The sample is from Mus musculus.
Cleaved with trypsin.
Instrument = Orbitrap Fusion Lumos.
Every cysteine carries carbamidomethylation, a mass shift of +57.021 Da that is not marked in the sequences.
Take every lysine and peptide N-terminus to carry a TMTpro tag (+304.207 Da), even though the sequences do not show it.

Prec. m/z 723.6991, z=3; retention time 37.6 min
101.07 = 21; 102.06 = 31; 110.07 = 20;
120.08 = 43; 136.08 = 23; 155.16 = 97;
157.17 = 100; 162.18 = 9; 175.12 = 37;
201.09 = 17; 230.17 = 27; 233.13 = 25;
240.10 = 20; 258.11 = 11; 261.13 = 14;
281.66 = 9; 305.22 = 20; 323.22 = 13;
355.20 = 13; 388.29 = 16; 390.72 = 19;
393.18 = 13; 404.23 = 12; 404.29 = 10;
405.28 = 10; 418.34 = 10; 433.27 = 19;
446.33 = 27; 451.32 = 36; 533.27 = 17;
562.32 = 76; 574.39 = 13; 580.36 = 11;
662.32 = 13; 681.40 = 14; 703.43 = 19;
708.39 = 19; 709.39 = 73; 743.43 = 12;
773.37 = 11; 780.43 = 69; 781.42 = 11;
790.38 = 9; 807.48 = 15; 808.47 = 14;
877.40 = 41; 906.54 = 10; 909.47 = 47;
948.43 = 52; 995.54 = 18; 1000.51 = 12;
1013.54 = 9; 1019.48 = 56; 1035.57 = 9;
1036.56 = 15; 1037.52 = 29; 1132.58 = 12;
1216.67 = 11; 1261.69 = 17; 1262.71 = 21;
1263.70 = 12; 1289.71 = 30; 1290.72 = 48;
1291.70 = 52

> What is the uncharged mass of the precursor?
Neutral mass: 2168.075 Da; formula: (m/z − 1.00728) × 3.

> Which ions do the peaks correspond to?
- imm. Q, 101.07
- imm. E, 102.06
- imm. F, 120.08
- y1, 175.12
- cleaved tag, 305.22
- y3, 404.23
- a1, 405.28
- b1, 433.27
- y4, 533.27
- b2, 562.32
- y5, 662.32
- a3, 681.40
- b3, 709.39
- b4, 780.43
- y6, 790.38
- y7, 877.40
- b5, 909.47
- y8, 948.43
- y9, 1019.48
- b6, 1037.52
- y10, 1132.58

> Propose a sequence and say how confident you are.
QEFAEQLAASQEETQR (0.99)

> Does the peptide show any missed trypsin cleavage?
None present.

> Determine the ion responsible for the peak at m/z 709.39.
m/z 709.39 is due to b3, that is, the first 3 residues (QEF), charge 1+.

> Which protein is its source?
Centrosomal protein of 131 kDa (Cep131, Q62036), residues 979 to 994.

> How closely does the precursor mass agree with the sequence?
Taking 723.6963 as the calculated m/z, the error equals +3.9 ppm.